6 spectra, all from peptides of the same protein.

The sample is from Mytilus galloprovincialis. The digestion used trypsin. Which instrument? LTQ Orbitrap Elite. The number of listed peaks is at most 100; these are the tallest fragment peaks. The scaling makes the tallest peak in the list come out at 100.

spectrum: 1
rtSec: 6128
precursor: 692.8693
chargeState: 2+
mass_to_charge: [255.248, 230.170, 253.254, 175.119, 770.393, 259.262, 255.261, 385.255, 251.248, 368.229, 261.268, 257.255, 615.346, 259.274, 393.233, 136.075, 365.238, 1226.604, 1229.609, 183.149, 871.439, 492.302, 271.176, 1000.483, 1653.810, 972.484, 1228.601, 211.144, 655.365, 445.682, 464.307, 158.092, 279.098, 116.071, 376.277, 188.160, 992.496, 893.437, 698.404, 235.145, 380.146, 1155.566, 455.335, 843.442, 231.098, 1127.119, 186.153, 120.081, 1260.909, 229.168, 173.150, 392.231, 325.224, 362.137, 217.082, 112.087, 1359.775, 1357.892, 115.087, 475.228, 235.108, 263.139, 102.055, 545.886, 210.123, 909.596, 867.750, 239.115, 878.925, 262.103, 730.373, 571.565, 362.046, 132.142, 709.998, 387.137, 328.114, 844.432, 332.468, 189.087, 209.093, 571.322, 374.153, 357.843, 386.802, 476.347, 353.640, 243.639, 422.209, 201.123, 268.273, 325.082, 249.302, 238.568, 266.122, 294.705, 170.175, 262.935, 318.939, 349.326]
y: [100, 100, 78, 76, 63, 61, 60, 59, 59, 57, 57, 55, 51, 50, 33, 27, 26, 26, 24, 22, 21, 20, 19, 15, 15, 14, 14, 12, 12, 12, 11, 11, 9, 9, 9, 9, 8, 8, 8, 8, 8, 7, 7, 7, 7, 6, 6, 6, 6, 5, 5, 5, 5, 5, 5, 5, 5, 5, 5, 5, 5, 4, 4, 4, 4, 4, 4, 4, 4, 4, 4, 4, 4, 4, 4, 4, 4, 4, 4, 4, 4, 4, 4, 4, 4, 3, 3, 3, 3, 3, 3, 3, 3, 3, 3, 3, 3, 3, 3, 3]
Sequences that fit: {"[+229.1629]-YVYN[+0.9840]TEPLR": "99%"}
Annotated peaks: 175.119 (y1), 385.255 (y3), 615.346 (y5), 730.373 (y6), 893.437 (y7), 992.496 (y8), 393.233 (b1), 492.302 (b2), 655.365 (b3), 770.393 (b4), 871.439 (b5), 1000.483 (b6), 158.092 (y1-NH3), 271.176 (y2-NH3), 368.229 (y3-NH3), 365.238 (a1), 464.307 (a2), 843.442 (a5), 972.484 (a6), 362.137 (internal YN[+0.9840]T-H2O), 380.146 (internal YN[+0.9840]T), 102.055 (imm E), 112.087 (imm R-NH3), 136.075 (imm Y), 230.170 (tag ion)

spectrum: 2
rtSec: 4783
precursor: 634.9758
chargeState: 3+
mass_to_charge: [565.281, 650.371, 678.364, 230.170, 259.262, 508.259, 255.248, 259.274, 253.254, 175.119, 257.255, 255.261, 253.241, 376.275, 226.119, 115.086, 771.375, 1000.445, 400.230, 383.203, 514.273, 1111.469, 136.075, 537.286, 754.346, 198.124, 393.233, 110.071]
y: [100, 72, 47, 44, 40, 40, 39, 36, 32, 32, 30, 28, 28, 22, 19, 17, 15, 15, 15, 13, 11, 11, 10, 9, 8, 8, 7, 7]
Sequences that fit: {"[+229.1629]-YDGIPQNDQENPQR": "99%"}
Annotated peaks: 175.119 (y1), 400.230 (y3), 514.273 (y4), 771.375 (y6), 1000.445 (y8), 393.233 (b1), 508.259 (b2), 565.281 (b3), 678.364 (b4), 383.203 (y3-NH3), 754.346 (y6-NH3), 1111.469 (y9-NH3), 537.286 (a3), 650.371 (a4), 198.124 (internal PQ-CO), 226.119 (internal PQ), 136.075 (imm Y), 230.170 (tag ion)

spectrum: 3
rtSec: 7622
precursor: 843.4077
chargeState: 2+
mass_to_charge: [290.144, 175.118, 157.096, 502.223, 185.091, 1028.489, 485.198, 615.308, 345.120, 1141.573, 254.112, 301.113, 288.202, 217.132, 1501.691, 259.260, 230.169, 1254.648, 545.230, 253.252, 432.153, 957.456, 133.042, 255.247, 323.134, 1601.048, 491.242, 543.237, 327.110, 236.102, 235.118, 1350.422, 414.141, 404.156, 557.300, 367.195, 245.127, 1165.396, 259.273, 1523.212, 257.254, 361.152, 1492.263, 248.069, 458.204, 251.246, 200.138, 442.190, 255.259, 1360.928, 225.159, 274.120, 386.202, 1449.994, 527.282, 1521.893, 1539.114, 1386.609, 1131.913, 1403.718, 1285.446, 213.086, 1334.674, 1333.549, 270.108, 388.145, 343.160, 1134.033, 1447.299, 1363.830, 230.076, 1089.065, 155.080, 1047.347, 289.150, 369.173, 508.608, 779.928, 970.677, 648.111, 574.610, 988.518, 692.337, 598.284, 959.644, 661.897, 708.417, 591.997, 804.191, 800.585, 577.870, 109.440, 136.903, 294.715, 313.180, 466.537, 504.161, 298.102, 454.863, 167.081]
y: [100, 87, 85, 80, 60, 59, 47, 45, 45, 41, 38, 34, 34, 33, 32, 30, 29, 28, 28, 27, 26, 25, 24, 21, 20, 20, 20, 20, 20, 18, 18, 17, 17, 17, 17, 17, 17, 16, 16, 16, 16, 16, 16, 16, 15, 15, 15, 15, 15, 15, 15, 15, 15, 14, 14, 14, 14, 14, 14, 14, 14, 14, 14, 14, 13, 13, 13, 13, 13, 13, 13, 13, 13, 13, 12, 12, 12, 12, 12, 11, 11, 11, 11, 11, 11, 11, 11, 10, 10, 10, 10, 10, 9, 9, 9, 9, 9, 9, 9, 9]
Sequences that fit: {"SPSC[+57.0215]LLADNILPDDR": "99%"}
Annotated peaks: 175.118 (y1), 290.144 (y2), 502.223 (y4), 615.308 (y5), 957.456 (y8), 1028.489 (y9), 1141.573 (y10), 1254.648 (y11), 185.091 (b2), 432.153 (b4), 545.230 (b5), 388.145 (y3-NH3), 485.198 (y4-NH3), 598.284 (y5-NH3), 167.081 (b2-H2O), 254.112 (b3-H2O), 414.141 (b4-H2O), 157.096 (a2), 404.156 (a4), 301.113 (internal ADN), 327.110 (internal PSC[+57.0215]-H2O), 343.160 (internal DNI), 345.120 (internal PSC[+57.0215]), 361.152 (internal SC[+57.0215]L), 458.204 (internal PSC[+57.0215]L), 133.042 (imm C(cam))

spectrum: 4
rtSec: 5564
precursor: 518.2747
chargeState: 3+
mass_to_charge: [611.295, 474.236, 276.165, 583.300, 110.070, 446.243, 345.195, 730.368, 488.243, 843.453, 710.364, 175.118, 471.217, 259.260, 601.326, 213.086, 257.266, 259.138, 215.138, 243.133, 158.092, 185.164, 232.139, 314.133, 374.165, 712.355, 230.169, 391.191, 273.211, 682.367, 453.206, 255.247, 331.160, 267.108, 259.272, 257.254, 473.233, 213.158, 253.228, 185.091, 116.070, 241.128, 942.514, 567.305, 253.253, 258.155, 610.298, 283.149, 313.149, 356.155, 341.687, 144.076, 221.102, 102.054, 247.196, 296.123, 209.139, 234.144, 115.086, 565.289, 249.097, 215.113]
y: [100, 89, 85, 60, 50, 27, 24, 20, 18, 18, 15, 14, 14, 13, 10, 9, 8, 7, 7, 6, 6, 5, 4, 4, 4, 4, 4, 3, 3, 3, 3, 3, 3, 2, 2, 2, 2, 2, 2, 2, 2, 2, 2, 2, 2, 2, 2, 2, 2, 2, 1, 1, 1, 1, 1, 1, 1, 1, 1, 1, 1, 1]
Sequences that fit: {"[+229.1629]-DEHVIELPDTR": "99%"}
Annotated peaks: 175.118 (y1), 276.165 (y2), 391.191 (y3), 488.243 (y4), 601.326 (y5), 730.368 (y6), 843.453 (y7), 942.514 (y8), 345.195 (b1), 474.236 (b2), 611.295 (b3), 710.364 (b4), 158.092 (y1-NH3), 258.155 (y2-H2O), 259.138 (y2-NH3), 374.165 (y3-NH3), 471.217 (y4-NH3), 712.355 (y6-H2O), 446.243 (a2), 583.300 (a3), 682.367 (a4), 185.091 (internal PD-CO), 185.164 (internal VI-CO), 213.086 (internal PD), 213.158 (internal VI), 215.138 (internal IE-CO), 243.133 (internal IE), 249.097 (internal EH-H2O), 267.108 (internal EH), 296.123 (internal PDT-H2O), 314.133 (internal PDT), 102.054 (imm E), 110.070 (imm H), 230.169 (tag ion)

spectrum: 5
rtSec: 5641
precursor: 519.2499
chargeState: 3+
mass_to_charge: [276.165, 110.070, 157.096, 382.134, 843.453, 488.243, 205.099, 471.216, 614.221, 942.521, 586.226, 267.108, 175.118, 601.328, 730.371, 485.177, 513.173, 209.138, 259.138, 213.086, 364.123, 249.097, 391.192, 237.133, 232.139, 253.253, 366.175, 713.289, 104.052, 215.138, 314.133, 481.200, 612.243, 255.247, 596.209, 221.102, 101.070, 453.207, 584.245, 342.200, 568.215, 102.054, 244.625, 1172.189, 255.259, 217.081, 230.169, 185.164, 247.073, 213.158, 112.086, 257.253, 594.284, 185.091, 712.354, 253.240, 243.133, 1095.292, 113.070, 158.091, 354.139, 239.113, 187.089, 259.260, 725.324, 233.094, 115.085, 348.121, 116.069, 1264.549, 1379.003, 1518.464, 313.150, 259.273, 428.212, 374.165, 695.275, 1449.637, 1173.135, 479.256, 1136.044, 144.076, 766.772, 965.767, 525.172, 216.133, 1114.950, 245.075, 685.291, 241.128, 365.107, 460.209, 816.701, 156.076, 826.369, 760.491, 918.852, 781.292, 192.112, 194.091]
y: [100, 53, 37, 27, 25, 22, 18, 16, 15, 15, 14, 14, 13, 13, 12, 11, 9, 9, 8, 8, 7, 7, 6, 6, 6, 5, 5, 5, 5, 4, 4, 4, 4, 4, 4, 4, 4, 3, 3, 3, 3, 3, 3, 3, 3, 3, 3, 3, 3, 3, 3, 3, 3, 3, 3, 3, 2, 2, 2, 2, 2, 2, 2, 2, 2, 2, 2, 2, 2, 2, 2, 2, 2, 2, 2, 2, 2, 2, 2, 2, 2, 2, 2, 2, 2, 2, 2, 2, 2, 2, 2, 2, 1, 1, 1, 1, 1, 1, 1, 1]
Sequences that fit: {"TMDEHVIELPDTR": "98%"}
Annotated peaks: 175.118 (y1), 276.165 (y2), 391.192 (y3), 488.243 (y4), 244.625 (y4²⁺), 601.328 (y5), 730.371 (y6), 843.453 (y7), 942.521 (y8), 233.094 (b2), 348.121 (b3), 614.221 (b5), 713.289 (b6), 826.369 (b7), 158.091 (y1-NH3), 259.138 (y2-NH3), 374.165 (y3-NH3), 471.216 (y4-NH3), 712.354 (y6-H2O), 596.209 (b5-H2O), 695.275 (b6-H2O), 205.099 (a2), 586.226 (a5), 685.291 (a6), 185.091 (internal PD-CO), 185.164 (internal VI-CO), 209.138 (internal HV-CO), 213.086 (internal PD), 213.158 (internal VI), 215.138 (internal IE-CO), 217.081 (internal DT), 237.133 (internal HV), 239.113 (internal EH-CO), 243.133 (internal IE), 245.075 (internal DE), 247.073 (internal MD), 249.097 (internal EH-H2O), 267.108 (internal EH), 314.133 (internal PDT), 342.200 (internal VIE), 364.123 (internal DEH-H2O), 366.175 (internal EHV), 382.134 (internal DEH), 479.256 (internal EHVI), 481.200 (internal DEHV), 513.173 (internal MDEH), 102.054 (imm E), 104.052 (imm M), 110.070 (imm H), 112.086 (imm R-NH3)

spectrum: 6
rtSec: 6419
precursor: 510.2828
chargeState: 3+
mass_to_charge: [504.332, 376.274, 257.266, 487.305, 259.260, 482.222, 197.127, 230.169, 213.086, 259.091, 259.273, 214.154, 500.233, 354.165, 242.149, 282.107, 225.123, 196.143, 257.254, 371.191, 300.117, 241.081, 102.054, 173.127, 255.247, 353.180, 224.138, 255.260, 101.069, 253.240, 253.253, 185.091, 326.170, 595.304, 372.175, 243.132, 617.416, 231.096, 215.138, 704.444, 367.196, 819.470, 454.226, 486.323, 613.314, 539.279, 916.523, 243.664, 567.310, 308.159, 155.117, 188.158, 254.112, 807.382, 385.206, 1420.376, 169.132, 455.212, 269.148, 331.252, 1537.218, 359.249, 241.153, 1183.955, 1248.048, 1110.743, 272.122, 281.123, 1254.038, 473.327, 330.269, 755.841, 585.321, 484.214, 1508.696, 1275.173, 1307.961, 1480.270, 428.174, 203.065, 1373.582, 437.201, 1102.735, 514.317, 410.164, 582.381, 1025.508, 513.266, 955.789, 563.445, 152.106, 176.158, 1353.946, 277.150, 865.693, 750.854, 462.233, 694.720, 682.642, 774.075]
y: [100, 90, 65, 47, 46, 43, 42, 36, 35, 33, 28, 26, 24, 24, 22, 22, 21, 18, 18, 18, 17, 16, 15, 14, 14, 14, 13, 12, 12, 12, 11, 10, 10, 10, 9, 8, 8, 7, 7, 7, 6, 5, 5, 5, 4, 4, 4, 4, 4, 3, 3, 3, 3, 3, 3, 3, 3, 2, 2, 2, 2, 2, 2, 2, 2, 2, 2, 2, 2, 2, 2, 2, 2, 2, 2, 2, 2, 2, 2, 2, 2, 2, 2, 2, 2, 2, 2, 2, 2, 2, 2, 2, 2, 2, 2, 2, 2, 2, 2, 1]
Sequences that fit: {"QLEEIPDSLQK[+229.1629]": "99%"}
Annotated peaks: 376.274 (y1), 504.332 (y2), 617.416 (y3), 704.444 (y4), 819.470 (y5), 916.523 (y6), 242.149 (b2), 371.191 (b3), 500.233 (b4), 613.314 (b5), 1025.508 (b9), 359.249 (y1-NH3), 486.323 (y2-H2O), 487.305 (y2-NH3), 224.138 (b2-H2O), 225.123 (b2-NH3), 353.180 (b3-H2O), 354.165 (b3-NH3), 482.222 (b4-H2O), 595.304 (b5-H2O), 807.382 (b7-H2O), 101.069 (a1), 214.154 (a2), 585.321 (a5), 185.091 (internal PD-CO), 203.065 (internal DS), 213.086 (internal PD), 215.138 (internal LE-CO), 231.096 (internal EE-CO), 241.081 (internal EE-H2O), 243.132 (internal LE), 259.091 (internal EE), 282.107 (internal PDS-H2O), 300.117 (internal PDS), 326.170 (internal IPD), 372.175 (internal LEE), 455.212 (internal EIPD), 102.054 (imm E), 230.169 (tag ion)

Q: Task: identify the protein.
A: Vitellogenin (MGAL_10B083961, A0A8B6F3S5).